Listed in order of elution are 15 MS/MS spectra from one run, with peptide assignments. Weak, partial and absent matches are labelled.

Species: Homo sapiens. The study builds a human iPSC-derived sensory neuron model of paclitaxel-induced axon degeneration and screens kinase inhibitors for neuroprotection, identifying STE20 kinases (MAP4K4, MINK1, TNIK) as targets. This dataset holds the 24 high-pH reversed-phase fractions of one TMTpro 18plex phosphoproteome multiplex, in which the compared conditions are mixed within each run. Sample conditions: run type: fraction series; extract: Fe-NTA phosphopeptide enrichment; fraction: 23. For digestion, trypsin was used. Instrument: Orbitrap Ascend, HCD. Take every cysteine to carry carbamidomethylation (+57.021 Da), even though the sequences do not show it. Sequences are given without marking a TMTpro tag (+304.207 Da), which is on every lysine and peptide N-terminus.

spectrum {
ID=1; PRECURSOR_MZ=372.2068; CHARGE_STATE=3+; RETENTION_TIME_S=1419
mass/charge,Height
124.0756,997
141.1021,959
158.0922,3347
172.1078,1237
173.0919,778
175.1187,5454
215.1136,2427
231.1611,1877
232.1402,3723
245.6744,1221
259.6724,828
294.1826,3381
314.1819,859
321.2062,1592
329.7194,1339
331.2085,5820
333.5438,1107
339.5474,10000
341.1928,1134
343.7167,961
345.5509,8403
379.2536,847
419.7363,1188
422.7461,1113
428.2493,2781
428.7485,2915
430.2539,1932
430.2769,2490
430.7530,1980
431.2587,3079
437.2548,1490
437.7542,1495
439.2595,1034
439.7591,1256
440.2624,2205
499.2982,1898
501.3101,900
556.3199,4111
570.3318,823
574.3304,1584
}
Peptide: RGS(ph)VVGR
Confidence: almost certain, 99%
Cleavages seen: 6 of 6
Organism: Homo sapiens
Peaks accounted for: y1-NH3 = 158.0922 | y1 = 175.1187 | y2-NH3 = 215.1136 | b1 2+ = 231.1611 | y2 = 232.1402 | b2 2+ = 259.6724 | b3-H3PO4 2+ = 294.1826 | y3-NH3 = 314.1819 | y3 = 331.2085 | p-H3PO4 3+ = 339.5474 | b4-H3PO4 2+ = 343.7167 | y4 = 430.2769 | y5-H3PO4 = 499.2982 | b2-NH3 = 501.3101 | y6-H3PO4 = 556.3199

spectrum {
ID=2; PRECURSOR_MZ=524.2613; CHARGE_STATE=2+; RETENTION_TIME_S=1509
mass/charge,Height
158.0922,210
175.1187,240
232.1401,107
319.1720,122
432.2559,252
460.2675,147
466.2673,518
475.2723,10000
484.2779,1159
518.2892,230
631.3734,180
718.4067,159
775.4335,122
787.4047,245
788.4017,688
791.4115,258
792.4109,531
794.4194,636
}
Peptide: S(ph)GSLSGR
Confidence: about even, 60%
Not ruled out: SGS(ph)LSGR (about even, 40%)
The fragments leave the site open.
Organism: Homo sapiens
Peaks accounted for (first sequence): y1-NH3 = 158.0922 | y1 = 175.1187 | y2 = 232.1401 | y3 = 319.1720 | y4 = 432.2559 | p-H3PO4 2+ = 475.2723 | b3-H3PO4 = 518.2892 | b4-H3PO4 = 631.3734 | b5-H3PO4 = 718.4067 | b6-H3PO4 = 775.4335

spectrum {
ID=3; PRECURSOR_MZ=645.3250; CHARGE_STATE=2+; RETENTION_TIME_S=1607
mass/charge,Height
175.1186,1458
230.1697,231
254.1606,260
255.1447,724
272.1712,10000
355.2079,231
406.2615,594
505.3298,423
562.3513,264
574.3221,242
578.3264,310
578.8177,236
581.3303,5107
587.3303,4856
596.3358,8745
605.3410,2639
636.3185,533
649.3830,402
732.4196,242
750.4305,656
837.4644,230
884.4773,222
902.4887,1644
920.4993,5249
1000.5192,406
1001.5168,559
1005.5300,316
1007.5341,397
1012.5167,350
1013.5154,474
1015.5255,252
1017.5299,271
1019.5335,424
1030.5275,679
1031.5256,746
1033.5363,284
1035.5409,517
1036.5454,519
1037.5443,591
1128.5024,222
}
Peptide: TVGSTST(ph)PR
Confidence: almost certain, 99%
Cleavages seen: 8 of 8
Organism: Homo sapiens
Peaks accounted for: y1 = 175.1186 | y2-H2O = 254.1606 | y2-NH3 = 255.1447 | y2 = 272.1712 | y3-H3PO4 = 355.2079 | b1 = 406.2615 | b2 = 505.3298 | b3 = 562.3513 | p-H3PO4 2+ = 596.3358 | p-H2O 2+ = 636.3185 | b4 = 649.3830 | b5-H2O = 732.4196 | b5 = 750.4305 | b6 = 837.4644 | b7-H3PO4 = 920.4993

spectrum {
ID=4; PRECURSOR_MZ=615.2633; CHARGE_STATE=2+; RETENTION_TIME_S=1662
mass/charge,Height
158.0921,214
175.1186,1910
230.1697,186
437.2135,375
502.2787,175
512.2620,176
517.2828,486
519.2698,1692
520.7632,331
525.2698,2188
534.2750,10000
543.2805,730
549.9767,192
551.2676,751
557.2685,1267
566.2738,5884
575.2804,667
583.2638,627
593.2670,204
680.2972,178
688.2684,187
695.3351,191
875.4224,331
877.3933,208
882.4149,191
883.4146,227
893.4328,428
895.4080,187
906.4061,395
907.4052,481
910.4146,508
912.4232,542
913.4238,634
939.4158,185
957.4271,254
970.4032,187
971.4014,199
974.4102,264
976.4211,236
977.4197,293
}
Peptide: M(ox)SS(ph)SFDR
Confidence: about even, 40%
Not ruled out: M(ox)SSS(ph)FDR (less likely, 30%); M(ox)S(ph)SSFDR (less likely, 30%)
The fragments leave the site open.
Organism: Homo sapiens
Peaks accounted for (first sequence): y1-NH3 = 158.0921 | y1 = 175.1186 | y3 = 437.2135 | p-H3PO4 2+ = 566.2738 | p-CH4SO 2+ = 583.2638 | y5-H3PO4 = 593.2670 | y6-H3PO4 = 680.2972 | b3-H2O = 688.2684 | b4-H3PO4 = 695.3351 | b6-H3PO4 = 957.4271

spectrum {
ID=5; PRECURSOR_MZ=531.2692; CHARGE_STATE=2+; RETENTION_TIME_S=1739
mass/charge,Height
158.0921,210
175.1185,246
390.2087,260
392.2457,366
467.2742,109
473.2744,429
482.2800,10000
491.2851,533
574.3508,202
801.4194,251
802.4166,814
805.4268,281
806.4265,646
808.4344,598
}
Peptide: SLS(ph)GTGR
Confidence: highly likely, 90%
Cleavages seen: 3 of 6
Organism: Homo sapiens
Peaks accounted for: y1-NH3 = 158.0921 | y1 = 175.1185 | y4 = 390.2087 | b1 = 392.2457 | p-H3PO4 2+ = 482.2800 | b3-H3PO4 = 574.3508

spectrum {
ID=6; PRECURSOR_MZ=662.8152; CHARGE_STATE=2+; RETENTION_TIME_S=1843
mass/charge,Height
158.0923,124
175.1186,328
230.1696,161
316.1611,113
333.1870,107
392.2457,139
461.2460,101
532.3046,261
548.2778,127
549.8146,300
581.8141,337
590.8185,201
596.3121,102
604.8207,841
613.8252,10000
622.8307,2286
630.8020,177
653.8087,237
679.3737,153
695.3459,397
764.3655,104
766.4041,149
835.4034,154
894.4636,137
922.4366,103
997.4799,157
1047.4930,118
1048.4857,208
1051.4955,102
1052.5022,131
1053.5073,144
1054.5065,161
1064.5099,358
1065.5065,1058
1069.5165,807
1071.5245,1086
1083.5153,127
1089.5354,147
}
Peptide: SAS(ph)FSQGTR
Confidence: almost certain, 98%
Cleavages seen: 6 of 8
Organism: Homo sapiens
Peaks accounted for: y1-NH3 = 158.0923 | y1 = 175.1186 | y3-NH3 = 316.1611 | y3 = 333.1870 | b1 = 392.2457 | y4 = 461.2460 | b3-H3PO4 = 532.3046 | y5 = 548.2778 | p-H3PO4 2+ = 613.8252 | p-H2O 2+ = 653.8087 | b4-H3PO4 = 679.3737 | y6 = 695.3459 | y7-H3PO4 = 764.3655 | b5-H3PO4 = 766.4041 | y8-H3PO4 = 835.4034 | b6-H3PO4 = 894.4636

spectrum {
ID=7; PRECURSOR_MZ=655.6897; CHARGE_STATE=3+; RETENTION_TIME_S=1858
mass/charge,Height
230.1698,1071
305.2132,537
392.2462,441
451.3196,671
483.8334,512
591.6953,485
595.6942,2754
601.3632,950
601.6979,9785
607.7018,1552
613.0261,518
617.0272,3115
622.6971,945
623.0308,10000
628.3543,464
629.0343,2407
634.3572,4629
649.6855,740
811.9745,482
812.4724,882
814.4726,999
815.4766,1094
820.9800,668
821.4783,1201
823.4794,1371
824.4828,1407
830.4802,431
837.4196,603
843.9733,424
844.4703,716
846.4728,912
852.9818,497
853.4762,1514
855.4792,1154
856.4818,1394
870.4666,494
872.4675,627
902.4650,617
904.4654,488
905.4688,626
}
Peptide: STS(ph)TSSM(ox)KK
Confidence: less likely, 25%
Not ruled out: ST(ph)STSSM(ox)KK (less likely, 25%); STSTS(ph)SM(ox)KK (less likely, 10%); STSTSS(ph)M(ox)KK (less likely, 10%); another sequence or form (less likely, 30%)
The fragments leave the site open.
Peaks accounted for (first sequence): tag ion = 305.2132 | b1 = 392.2462 | y1 = 451.3196 | p-H3PO4 3+ = 623.0308 | p-CH4SO 3+ = 634.3572 | p-H2O 3+ = 649.6855 | b6-H3PO4 = 837.4196

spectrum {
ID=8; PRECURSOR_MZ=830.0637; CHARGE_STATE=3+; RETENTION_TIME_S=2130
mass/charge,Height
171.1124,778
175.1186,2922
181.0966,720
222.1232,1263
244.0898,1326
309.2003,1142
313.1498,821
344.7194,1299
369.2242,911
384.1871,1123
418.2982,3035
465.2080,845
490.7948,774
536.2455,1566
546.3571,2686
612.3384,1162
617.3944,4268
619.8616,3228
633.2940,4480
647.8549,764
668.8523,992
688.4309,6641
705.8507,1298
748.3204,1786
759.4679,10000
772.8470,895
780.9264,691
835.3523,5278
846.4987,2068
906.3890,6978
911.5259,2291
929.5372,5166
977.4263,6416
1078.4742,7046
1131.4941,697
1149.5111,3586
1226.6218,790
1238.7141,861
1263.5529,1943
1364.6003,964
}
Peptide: IQAAAST(ph)PTNATAASDANTGDR
Confidence: highly likely, 90%
Cleavages seen: 16 of 21
Organism: Homo sapiens
Peaks accounted for: y1 = 175.1186 | int(PTN) = 313.1498 | int(PTNA) = 384.1871 | b1 = 418.2982 | b2 = 546.3571 | b3 = 617.3944 | y6 = 633.2940 | b4 = 688.4309 | y7 = 748.3204 | b5 = 759.4679 | y16-H3PO4 2+ = 772.8470 | y8 = 835.3523 | b6 = 846.4987 | y9 = 906.3890 | b7-H3PO4 = 929.5372 | y10 = 977.4263 | y11 = 1078.4742 | y12-H2O = 1131.4941 | y12 = 1149.5111 | y13 = 1263.5529 | y14 = 1364.6003

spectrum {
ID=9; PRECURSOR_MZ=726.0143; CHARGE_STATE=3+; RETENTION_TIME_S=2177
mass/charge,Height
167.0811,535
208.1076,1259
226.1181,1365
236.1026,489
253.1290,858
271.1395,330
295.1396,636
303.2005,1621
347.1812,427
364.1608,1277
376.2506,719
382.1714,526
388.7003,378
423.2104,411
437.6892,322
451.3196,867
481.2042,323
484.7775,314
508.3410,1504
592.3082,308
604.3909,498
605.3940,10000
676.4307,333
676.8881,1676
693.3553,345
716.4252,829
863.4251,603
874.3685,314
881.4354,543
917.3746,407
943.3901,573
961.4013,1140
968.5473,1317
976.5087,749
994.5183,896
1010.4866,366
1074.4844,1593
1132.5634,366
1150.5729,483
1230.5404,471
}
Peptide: AM(ox)S(ph)TTSISS(ph)PQPGK
Confidence: about even, 45%
Not ruled out: AM(ox)S(ph)TT(ph)SISSPQPGK (less likely, 20%); AM(ox)S(ph)TTSIS(ph)SPQPGK (less likely, 10%); AM(ox)ST(ph)TSISS(ph)PQPGK (less likely, 5%); another sequence or form (less likely, 20%)
The fragments leave the site open.
Peaks accounted for (first sequence): int(PQ) = 226.1181 | y3 2+ = 303.2005 | b1 = 376.2506 | y1 = 451.3196 | y2 = 508.3410 | b3-H3PO4 = 592.3082 | y3 = 605.3940 | y10 2+ = 693.3553 | y4-NH3 = 716.4252 | b5-H2O = 874.3685 | b6-H3PO4 = 881.4354 | b6-H2O = 961.4013 | b7-H3PO4 = 994.5183 | b7-H2O = 1074.4844

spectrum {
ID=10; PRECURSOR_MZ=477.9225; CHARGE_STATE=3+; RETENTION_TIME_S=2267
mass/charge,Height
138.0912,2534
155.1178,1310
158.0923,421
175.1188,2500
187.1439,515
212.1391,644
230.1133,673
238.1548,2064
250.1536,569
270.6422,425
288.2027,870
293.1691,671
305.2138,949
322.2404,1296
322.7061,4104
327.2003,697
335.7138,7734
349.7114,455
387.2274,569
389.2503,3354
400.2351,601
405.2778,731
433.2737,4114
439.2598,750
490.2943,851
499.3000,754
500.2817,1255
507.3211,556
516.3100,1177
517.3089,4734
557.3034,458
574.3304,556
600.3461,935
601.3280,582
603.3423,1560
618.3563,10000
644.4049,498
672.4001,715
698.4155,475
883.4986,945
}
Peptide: QTS(ph)ITQTIR
Confidence: about even, 50%
Not ruled out: QT(ph)SITQTIR (about even, 45%)
The fragments leave the site open.
Organism: Homo sapiens
Peaks accounted for (first sequence): y1-NH3 = 158.0923 | y1 = 175.1188 | int(TQ) = 230.1133 | y4-H2O 2+ = 250.1536 | y2 = 288.2027 | tag ion = 305.2138 | y3 = 389.2503 | a1 = 405.2778 | b1 = 433.2737 | y4-H2O = 499.3000 | y4-NH3 = 500.2817 | b2-H2O = 516.3100 | y4 = 517.3089 | y5-H2O = 600.3461 | y5-NH3 = 601.3280 | b3-H3PO4 = 603.3423 | y5 = 618.3563

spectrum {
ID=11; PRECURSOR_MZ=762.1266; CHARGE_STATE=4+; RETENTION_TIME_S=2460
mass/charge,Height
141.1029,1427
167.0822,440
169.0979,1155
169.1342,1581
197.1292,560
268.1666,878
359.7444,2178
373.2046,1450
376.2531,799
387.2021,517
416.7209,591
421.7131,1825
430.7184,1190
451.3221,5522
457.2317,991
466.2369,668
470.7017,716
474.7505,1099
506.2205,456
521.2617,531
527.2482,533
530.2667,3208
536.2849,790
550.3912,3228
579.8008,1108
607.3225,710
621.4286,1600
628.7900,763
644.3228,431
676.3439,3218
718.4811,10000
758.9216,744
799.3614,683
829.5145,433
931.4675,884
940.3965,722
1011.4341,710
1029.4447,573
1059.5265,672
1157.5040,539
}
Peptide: ACAS(ph)PSAQVEGSPVAGSDGSQPAVK
Confidence: highly likely, 90%
Cleavages seen: 10 of 24
Organism: Homo sapiens
Peaks accounted for: int(PA-CO) = 141.1029 | int(PA) = 169.0979 | int(PV-CO) = 169.1342 | int(PV) = 197.1292 | int(PVA) = 268.1666 | y4 2+ = 359.7444 | b1 = 376.2531 | y1 = 451.3221 | int(PVAGSD) = 527.2482 | b2 = 536.2849 | y2 = 550.3912 | b3 = 607.3225 | y3 = 621.4286 | b4-H3PO4 = 676.3439 | y4 = 718.4811 | y13 2+ = 758.9216 | y5-NH3 = 829.5145 | b7-H3PO4 = 931.4675 | b6-H2O = 940.3965 | b7-H2O = 1011.4341 | b7 = 1029.4447 | b8-H3PO4 = 1059.5265 | b8 = 1157.5040

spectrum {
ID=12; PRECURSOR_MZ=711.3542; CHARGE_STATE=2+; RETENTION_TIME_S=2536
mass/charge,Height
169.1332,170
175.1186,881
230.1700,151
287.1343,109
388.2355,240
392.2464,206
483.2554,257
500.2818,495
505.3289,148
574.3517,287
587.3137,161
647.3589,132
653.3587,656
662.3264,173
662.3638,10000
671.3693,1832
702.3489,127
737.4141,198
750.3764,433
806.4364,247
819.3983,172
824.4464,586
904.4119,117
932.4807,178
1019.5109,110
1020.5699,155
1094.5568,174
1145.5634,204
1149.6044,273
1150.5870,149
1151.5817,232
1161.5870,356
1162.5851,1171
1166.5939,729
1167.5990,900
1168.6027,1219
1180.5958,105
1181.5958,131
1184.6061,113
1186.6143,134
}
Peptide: SLS(ph)YSPVER
Confidence: almost certain, 99%
Cleavages seen: 6 of 8
Organism: Homo sapiens
Peaks accounted for: y1 = 175.1186 | y2-NH3 = 287.1343 | b1 = 392.2464 | y4-NH3 = 483.2554 | y4 = 500.2818 | b2 = 505.3289 | b3-H3PO4 = 574.3517 | y5 = 587.3137 | p-H3PO4 2+ = 662.3638 | p-H2O 2+ = 702.3489 | b4-H3PO4 = 737.4141 | y6 = 750.3764 | y7-H3PO4 = 819.3983 | b5-H3PO4 = 824.4464 | b5-H2O = 904.4119 | y8-H3PO4 = 932.4807 | b7-H3PO4 = 1020.5699 | b8-H3PO4 = 1149.6044

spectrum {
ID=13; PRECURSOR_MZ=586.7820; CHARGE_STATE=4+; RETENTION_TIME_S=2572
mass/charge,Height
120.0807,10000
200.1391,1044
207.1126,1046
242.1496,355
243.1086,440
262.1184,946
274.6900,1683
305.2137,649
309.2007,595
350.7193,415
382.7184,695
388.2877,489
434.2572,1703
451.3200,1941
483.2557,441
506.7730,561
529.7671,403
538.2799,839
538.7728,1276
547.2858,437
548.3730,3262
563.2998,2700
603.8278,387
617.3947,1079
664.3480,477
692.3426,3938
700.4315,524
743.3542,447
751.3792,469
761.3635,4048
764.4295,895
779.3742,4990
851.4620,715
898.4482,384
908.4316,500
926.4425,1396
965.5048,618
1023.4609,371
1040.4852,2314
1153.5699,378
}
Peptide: EEESFNIQNSM(ox)S(ph)PK
Confidence: almost certain, 99%
Cleavages seen: 9 of 13
Organism: Homo sapiens
Peaks accounted for: immonium F = 120.0807 | int(IQ) = 242.1496 | int(QN) = 243.1086 | int(FN) = 262.1184 | y2 2+ = 274.6900 | tag ion = 305.2137 | y3-H3PO4 2+ = 309.2007 | y4-H3PO4 2+ = 382.7184 | b1 = 434.2572 | y1 = 451.3200 | y6-H3PO4 2+ = 483.2557 | y7-H3PO4 2+ = 547.2858 | y2 = 548.3730 | b2 = 563.2998 | y8-H3PO4 2+ = 603.8278 | y3-H3PO4 = 617.3947 | a3 = 664.3480 | b3 = 692.3426 | a4 = 751.3792 | b4-H2O = 761.3635 | y4-H3PO4 = 764.4295 | b4 = 779.3742 | y5-H3PO4 = 851.4620 | a5 = 898.4482 | b5-H2O = 908.4316 | b5 = 926.4425 | y6-H3PO4 = 965.5048 | b6-NH3 = 1023.4609 | b6 = 1040.4852 | b7 = 1153.5699

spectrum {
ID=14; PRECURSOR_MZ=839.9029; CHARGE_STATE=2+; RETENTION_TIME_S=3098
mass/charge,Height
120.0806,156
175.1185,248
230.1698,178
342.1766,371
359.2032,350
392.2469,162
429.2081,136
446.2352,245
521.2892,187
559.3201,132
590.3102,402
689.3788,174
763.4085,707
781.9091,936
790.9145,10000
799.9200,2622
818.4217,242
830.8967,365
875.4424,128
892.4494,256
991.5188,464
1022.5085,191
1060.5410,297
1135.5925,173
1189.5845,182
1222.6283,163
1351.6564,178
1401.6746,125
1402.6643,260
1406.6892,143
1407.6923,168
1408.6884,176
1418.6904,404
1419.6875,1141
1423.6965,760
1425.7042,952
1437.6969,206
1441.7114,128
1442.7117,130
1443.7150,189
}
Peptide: SES(ph)VEGFLSPSR
Confidence: almost certain, 99%
Cleavages seen: 9 of 11
Organism: Homo sapiens
Peaks accounted for: immonium F = 120.0806 | y1 = 175.1185 | y3-NH3 = 342.1766 | y3 = 359.2032 | b1 = 392.2469 | y4-NH3 = 429.2081 | y4 = 446.2352 | b2 = 521.2892 | y5 = 559.3201 | b3-H3PO4 = 590.3102 | b4-H3PO4 = 689.3788 | y7 = 763.4085 | p-H3PO4 2+ = 790.9145 | b5-H3PO4 = 818.4217 | p-H2O 2+ = 830.8967 | b6-H3PO4 = 875.4424 | y8 = 892.4494 | y9 = 991.5188 | b7-H3PO4 = 1022.5085 | y10-H3PO4 = 1060.5410 | b8-H3PO4 = 1135.5925 | y11-H3PO4 = 1189.5845 | b9-H3PO4 = 1222.6283

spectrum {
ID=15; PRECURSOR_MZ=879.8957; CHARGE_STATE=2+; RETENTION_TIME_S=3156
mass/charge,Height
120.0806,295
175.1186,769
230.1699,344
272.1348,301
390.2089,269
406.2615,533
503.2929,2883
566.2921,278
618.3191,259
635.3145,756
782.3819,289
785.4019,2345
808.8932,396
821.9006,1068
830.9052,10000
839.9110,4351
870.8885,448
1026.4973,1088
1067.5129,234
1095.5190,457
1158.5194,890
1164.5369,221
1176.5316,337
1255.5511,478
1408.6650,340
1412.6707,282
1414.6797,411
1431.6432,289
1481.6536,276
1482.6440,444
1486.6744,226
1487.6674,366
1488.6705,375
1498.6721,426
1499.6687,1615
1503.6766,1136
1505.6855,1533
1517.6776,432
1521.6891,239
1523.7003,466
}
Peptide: TCS(ph)FGGFDLTNR
Confidence: almost certain, 99%
Cleavages seen: 7 of 11
Organism: Homo sapiens
Peaks accounted for: immonium F = 120.0806 | y1 = 175.1186 | y2-NH3 = 272.1348 | y3 = 390.2089 | b1 = 406.2615 | y4 = 503.2929 | b2 = 566.2921 | y5 = 618.3191 | b3-H3PO4 = 635.3145 | b4-H3PO4 = 782.3819 | p-H3PO4 2+ = 830.9052 | p-H2O 2+ = 870.8885 | y9 = 1026.4973 | y10-H3PO4 = 1095.5190 | b8-H3PO4 = 1158.5194 | y11-H3PO4 = 1255.5511